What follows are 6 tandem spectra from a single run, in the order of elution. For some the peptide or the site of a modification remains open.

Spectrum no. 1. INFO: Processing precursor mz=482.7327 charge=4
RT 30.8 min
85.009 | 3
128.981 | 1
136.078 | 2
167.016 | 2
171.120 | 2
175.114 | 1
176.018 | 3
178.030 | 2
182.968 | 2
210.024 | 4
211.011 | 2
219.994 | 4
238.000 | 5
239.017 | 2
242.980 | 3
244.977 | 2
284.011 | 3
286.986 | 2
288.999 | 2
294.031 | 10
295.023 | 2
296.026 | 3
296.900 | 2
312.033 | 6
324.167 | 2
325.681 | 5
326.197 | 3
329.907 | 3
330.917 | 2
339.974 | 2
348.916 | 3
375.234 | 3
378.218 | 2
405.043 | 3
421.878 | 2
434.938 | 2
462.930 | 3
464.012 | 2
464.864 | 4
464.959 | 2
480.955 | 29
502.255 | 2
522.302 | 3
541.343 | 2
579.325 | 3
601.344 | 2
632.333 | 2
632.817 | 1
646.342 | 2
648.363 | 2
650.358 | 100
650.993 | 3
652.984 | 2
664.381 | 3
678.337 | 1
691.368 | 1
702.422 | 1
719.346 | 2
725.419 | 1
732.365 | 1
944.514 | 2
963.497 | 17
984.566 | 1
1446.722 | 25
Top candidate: unknown

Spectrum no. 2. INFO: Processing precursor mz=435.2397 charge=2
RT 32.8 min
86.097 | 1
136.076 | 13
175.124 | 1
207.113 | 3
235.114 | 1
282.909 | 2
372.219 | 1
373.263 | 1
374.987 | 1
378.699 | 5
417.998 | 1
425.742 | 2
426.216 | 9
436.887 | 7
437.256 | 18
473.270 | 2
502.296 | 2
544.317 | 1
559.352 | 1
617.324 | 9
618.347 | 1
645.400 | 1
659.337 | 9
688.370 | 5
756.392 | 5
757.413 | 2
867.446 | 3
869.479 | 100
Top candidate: LPDAPAGTK
Estimated probability: 85%
Chemical formula: C38H64N10O13
Calculated mass: 868.4654 Da
Explained intensity: 59%
Cleavages seen: 4 of 8
Peak labels:
86.097 | 1 immonium L/I
136.076 | 13 unassigned
175.124 | 1 unassigned
207.113 | 3 unassigned
235.114 | 1 unassigned
282.909 | 2 unassigned
372.219 | 1 unassigned
373.263 | 1 unassigned
374.987 | 1 unassigned
378.699 | 5 y8²⁺
417.998 | 1 unassigned
425.742 | 2 unassigned
426.216 | 9 unassigned
436.887 | 7 unassigned
437.256 | 18 unassigned
473.270 | 2 y5
502.296 | 2 unassigned
544.317 | 1 y6
559.352 | 1 unassigned
617.324 | 9 unassigned
618.347 | 1 unassigned
645.400 | 1 unassigned
659.337 | 9 y7
688.370 | 5 unassigned
756.392 | 5 y8
757.413 | 2 unassigned
867.446 | 3 unassigned
869.479 | 100 p

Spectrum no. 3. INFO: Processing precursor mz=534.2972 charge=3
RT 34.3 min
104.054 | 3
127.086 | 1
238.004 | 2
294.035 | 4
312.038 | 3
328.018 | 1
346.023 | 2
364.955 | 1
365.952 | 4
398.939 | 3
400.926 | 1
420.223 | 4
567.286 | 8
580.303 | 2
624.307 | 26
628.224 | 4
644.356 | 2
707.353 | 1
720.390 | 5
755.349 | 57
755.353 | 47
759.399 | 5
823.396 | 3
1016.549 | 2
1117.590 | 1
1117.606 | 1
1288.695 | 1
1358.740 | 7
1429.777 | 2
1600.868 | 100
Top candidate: unidentified

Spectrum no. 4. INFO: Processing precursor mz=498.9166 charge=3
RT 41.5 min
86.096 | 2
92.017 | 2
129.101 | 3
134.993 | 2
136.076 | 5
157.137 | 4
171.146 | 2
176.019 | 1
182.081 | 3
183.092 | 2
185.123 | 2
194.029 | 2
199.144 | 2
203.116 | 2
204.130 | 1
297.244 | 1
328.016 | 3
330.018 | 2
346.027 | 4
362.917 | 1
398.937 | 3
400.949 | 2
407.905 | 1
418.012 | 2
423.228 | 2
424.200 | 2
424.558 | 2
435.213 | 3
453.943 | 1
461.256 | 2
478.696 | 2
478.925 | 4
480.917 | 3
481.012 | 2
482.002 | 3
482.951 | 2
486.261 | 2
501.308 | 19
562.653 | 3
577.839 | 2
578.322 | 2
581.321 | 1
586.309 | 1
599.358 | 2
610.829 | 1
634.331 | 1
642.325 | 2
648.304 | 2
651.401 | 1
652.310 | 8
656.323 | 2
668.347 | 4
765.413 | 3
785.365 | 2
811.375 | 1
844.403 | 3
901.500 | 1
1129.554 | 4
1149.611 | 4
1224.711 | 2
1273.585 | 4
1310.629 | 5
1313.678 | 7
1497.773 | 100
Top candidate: not identified

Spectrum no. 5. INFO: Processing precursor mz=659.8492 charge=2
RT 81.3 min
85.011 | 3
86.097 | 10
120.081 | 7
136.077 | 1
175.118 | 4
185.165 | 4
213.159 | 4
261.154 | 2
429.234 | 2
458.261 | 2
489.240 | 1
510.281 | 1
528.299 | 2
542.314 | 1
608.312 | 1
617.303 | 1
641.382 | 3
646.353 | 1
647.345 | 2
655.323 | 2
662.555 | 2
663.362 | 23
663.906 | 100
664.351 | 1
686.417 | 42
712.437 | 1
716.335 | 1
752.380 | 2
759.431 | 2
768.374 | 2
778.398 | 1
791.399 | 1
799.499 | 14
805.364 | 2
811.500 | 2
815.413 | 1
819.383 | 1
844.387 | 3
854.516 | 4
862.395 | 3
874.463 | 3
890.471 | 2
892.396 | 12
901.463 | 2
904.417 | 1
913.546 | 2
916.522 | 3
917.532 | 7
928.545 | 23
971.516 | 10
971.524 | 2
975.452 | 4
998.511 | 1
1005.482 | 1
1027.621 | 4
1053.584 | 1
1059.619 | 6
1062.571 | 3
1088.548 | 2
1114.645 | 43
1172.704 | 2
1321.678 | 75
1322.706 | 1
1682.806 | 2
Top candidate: VIDTVREHHGR
Estimated probability: 35%
Peak labels:
85.011 | 3 unassigned
86.097 | 10 immonium L/I
120.081 | 7 unassigned
136.077 | 1 unassigned
175.118 | 4 y1
185.165 | 4 a2
213.159 | 4 b2
261.154 | 2 unassigned
429.234 | 2 b4
458.261 | 2 unassigned
489.240 | 1 unassigned
510.281 | 1 unassigned
528.299 | 2 b5
542.314 | 1 unassigned
608.312 | 1 unassigned
617.303 | 1 unassigned
641.382 | 3 unassigned
646.353 | 1 unassigned
647.345 | 2 unassigned
655.323 | 2 unassigned
662.555 | 2 unassigned
663.362 | 23 unassigned
663.906 | 100 unassigned
664.351 | 1 unassigned
686.417 | 42 unassigned
712.437 | 1 unassigned
716.335 | 1 unassigned
752.380 | 2 unassigned
759.431 | 2 unassigned
768.374 | 2 unassigned
778.398 | 1 unassigned
791.399 | 1 y6
799.499 | 14 unassigned
805.364 | 2 unassigned
811.500 | 2 unassigned
815.413 | 1 unassigned
819.383 | 1 unassigned
844.387 | 3 unassigned
854.516 | 4 unassigned
862.395 | 3 unassigned
874.463 | 3 unassigned
890.471 | 2 y7
892.396 | 12 unassigned
901.463 | 2 unassigned
904.417 | 1 unassigned
913.546 | 2 unassigned
916.522 | 3 unassigned
917.532 | 7 unassigned
928.545 | 23 unassigned
971.516 | 10 unassigned
971.524 | 2 unassigned
975.452 | 4 unassigned
998.511 | 1 unassigned
1005.482 | 1 unassigned
1027.621 | 4 unassigned
1053.584 | 1 unassigned
1059.619 | 6 unassigned
1062.571 | 3 unassigned
1088.548 | 2 unassigned
1114.645 | 43 unassigned
1172.704 | 2 unassigned
1321.678 | 75 unassigned
1322.706 | 1 unassigned
1682.806 | 2 unassigned
Probable co-eluting peptide: VKSLAGGVVTFIE, 2+, precursor 660.38. Ions: 712.437 b8, 811.500 b9, 1059.619 b11, 1172.704 b12

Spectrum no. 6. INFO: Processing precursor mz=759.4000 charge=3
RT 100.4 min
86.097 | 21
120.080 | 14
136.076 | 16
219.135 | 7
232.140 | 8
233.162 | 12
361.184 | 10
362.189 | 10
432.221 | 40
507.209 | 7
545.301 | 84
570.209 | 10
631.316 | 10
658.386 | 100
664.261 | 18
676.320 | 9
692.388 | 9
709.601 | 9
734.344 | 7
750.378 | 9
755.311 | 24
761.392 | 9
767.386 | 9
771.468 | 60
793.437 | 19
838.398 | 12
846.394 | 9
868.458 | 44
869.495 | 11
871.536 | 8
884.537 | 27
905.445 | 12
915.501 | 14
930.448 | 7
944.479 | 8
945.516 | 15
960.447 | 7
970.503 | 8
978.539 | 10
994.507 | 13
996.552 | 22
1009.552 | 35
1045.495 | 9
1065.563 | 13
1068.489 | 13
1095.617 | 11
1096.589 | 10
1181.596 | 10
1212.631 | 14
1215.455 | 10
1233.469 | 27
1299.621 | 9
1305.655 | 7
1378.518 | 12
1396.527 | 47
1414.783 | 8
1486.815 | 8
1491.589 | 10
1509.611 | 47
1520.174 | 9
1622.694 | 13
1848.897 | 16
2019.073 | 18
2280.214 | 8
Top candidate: VLYASADGQYIVQGYLFQLK
Estimated probability: 50%
Peak labels:
86.097 | 21 immonium L/I
120.080 | 14 immonium F
136.076 | 16 immonium Y
219.135 | 7 unassigned
232.140 | 8 unassigned
233.162 | 12 unassigned
361.184 | 10 unassigned
362.189 | 10 unassigned
432.221 | 40 unassigned
507.209 | 7 unassigned
545.301 | 84 unassigned
570.209 | 10 unassigned
631.316 | 10 unassigned
658.386 | 100 unassigned
664.261 | 18 unassigned
676.320 | 9 unassigned
692.388 | 9 unassigned
709.601 | 9 unassigned
734.344 | 7 unassigned
750.378 | 9 unassigned
755.311 | 24 unassigned
761.392 | 9 unassigned
767.386 | 9 unassigned
771.468 | 60 unassigned
793.437 | 19 unassigned
838.398 | 12 unassigned
846.394 | 9 unassigned
868.458 | 44 unassigned
869.495 | 11 unassigned
871.536 | 8 unassigned
884.537 | 27 unassigned
905.445 | 12 b9
915.501 | 14 unassigned
930.448 | 7 unassigned
944.479 | 8 unassigned
945.516 | 15 unassigned
960.447 | 7 unassigned
970.503 | 8 unassigned
978.539 | 10 unassigned
994.507 | 13 unassigned
996.552 | 22 y8
1009.552 | 35 unassigned
1045.495 | 9 unassigned
1065.563 | 13 unassigned
1068.489 | 13 b10
1095.617 | 11 y9
1096.589 | 10 unassigned
1181.596 | 10 b11
1212.631 | 14 unassigned
1215.455 | 10 unassigned
1233.469 | 27 unassigned
1299.621 | 9 unassigned
1305.655 | 7 unassigned
1378.518 | 12 unassigned
1396.527 | 47 unassigned
1414.783 | 8 unassigned
1486.815 | 8 unassigned
1491.589 | 10 unassigned
1509.611 | 47 unassigned
1520.174 | 9 unassigned
1622.694 | 13 unassigned
1848.897 | 16 unassigned
2019.073 | 18 unassigned
2280.214 | 8 unassigned

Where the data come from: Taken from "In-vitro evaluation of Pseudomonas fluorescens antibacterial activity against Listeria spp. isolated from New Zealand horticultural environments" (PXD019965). Source organism: Pseudomonas fluorescens. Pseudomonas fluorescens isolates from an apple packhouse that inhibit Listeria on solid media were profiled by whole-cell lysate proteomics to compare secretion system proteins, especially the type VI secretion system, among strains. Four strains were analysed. Experimental condition: material: cells; medium: BHI broth; time: 24 h growth; extract: whole-cell lysate, tryptic digest. Enzyme: trypsin. Data were collected on TripleTOF 6600.